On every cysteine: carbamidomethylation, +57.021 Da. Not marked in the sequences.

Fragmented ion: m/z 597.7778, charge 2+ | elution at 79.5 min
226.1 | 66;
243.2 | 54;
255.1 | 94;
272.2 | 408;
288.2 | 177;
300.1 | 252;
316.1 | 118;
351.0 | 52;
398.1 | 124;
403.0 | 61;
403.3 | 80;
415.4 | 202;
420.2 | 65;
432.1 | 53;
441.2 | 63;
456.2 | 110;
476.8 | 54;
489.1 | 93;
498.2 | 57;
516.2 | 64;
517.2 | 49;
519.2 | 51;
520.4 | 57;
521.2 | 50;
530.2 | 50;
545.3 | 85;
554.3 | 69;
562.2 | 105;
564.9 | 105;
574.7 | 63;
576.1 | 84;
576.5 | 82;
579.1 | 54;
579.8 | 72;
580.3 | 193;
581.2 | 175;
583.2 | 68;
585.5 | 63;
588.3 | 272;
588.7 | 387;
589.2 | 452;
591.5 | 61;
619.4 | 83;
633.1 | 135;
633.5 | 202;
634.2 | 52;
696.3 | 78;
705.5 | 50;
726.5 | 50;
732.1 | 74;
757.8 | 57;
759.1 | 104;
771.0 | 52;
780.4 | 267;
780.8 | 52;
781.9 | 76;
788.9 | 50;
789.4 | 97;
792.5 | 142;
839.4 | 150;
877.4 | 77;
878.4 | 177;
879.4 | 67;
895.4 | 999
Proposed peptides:
1. WLDFGSGQER | 0.99
Modified residues: none; Chemical formula: C53H75N15O17; Backbone bonds with an ion: 6 of 9; Protein's organism: Prymnesium parvum; Precursor neutral mass: 1193.541 Da
Matched peaks: 895.4 (y8); 589.2 (p-H2O 2+); 272.2 (a2); 780.4 (y7); 300.1 (b2); 415.4 (b3); 633.5 (y6); 878.4 (y8-NH3); 562.2 (b4); 489.1 (y4); 576.1 (y5); 619.4 (b5); 877.4 (y8-H2O); 879.4 (y8-NH3 13C); 432.1 (y3)

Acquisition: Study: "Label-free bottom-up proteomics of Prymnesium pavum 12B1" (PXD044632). Source species: Prymnesium parvum. The digestion used trypsin. Spectra were acquired by CID fragmentation; the instrument was Orbitrap Fusion. Low-resolution MS/MS; allow 0.5 m/z on fragment masses.